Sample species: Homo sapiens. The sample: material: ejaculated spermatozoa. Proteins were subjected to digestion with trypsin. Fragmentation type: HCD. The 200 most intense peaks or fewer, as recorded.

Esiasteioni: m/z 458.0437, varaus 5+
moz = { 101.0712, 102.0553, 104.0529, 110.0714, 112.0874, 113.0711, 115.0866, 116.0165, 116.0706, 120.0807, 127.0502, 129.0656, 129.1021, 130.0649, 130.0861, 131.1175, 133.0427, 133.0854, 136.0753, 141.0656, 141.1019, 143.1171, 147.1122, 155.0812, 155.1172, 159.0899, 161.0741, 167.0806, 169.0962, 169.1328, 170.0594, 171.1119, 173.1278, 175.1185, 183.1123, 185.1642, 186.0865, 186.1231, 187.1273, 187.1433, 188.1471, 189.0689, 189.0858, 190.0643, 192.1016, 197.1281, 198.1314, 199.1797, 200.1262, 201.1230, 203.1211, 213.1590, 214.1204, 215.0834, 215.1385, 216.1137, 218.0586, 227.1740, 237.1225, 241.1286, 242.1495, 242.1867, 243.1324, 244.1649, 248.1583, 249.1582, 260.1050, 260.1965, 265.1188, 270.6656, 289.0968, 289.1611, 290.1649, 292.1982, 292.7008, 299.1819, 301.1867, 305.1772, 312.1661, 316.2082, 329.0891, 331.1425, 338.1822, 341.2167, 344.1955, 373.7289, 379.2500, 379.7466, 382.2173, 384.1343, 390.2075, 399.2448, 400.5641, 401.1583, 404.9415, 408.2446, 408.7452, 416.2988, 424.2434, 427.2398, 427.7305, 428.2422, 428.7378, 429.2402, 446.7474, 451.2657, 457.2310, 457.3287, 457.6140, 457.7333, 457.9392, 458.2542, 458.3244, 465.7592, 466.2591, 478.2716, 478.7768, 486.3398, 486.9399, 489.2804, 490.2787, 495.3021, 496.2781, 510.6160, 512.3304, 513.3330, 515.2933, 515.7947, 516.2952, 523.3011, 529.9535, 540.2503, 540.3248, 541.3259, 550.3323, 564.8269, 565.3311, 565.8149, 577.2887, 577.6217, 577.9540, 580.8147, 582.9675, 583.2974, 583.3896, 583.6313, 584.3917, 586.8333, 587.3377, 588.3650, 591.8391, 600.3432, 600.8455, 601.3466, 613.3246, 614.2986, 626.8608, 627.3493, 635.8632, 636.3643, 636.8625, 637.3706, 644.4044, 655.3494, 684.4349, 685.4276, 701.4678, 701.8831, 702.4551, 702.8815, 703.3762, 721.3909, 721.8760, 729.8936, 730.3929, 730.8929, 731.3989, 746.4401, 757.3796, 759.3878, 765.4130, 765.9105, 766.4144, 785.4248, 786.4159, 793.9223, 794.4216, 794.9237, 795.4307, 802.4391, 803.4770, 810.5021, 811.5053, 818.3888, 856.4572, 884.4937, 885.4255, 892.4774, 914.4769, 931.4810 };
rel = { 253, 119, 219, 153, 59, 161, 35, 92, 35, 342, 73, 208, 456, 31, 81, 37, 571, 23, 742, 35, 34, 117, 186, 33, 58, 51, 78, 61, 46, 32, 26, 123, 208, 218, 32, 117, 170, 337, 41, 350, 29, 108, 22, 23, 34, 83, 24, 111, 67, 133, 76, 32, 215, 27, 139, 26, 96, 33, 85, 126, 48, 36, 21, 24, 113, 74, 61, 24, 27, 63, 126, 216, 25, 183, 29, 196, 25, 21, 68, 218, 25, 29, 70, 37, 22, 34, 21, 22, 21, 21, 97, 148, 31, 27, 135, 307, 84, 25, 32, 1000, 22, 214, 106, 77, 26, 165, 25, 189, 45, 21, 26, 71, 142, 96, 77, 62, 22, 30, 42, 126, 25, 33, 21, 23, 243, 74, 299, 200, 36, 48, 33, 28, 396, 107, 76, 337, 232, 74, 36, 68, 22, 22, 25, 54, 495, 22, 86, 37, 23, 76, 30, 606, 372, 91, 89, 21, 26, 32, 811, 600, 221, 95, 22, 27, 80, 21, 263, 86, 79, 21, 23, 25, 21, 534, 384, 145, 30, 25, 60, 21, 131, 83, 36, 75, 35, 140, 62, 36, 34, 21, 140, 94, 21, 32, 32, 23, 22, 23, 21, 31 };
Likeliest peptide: RAAQLC(cam)GAGMAAVVDKIRENR, 99%
Chemical formula: C93H164N34O29S2; Theoretical neutral mass: 2285.1845 Da; Share of listed intensity explained: 49%; Cleavages seen: 16 of 20; Taxon: Homo sapiens; Observed mass: 2285.182 Da
Annotated peaks:
- imm(Q), 101.0712
- imm(E), 102.0553
- imm(M), 104.0529
- imm(R-NH3), 112.0874
- imm(C(cam)), 133.0427
- y1, 175.1185
- internal GAG, 186.0865
- internal AAV, 242.1495
- internal AGM, 260.1050
- b5(2+), 270.6656
- internal C(cam)GA, 289.0968
- y2, 289.1611
- y2 iso1, 290.1649
- b3, 299.1819
- internal LC(cam)G, 331.1425
- internal AAVV, 341.2167
- y5(2+), 344.1955
- a4, 399.2448
- y10(3+), 400.5641
- y6(2+), 408.2446
- y6(2+) iso1, 408.7452
- y11(3+), 424.2434
- b4, 427.2398
- b4 iso1, 428.2422
- y7(2+), 465.7592
- y7(2+) iso1, 466.2591
- y14(3+), 510.6160
- a5, 512.3304
- a5 iso1, 513.3330
- y8(2+), 515.2933
- y8(2+) iso1, 515.7947
- y8(2+) iso2, 516.2952
- b5-NH3, 523.3011
- b5, 540.3248
- b5 iso1, 541.3259
- y9(2+), 564.8269
- y9(2+) iso1, 565.3311
- y10(2+), 600.3432
- y10(2+) iso1, 600.8455
- y10(2+) iso2, 601.3466
- y11-H2O(2+), 626.8608
- y11-NH3(2+), 627.3493
- y11(2+), 635.8632
- y11(2+) iso1, 636.3643
- y11(2+) iso2, 636.8625
- y13(2+), 729.8936
- y13(2+) iso1, 730.3929
- y13(2+) iso2, 730.8929
- y13(2+) iso3, 731.3989
- b7, 757.3796
- y14(2+), 765.4130
- y14(2+) iso1, 765.9105
- y14(2+) iso2, 766.4144
- y15(2+), 793.9223
- y15(2+) iso1, 794.4216
- y15(2+) iso2, 794.9237
- y15(2+) iso3, 795.4307
- b9, 885.4255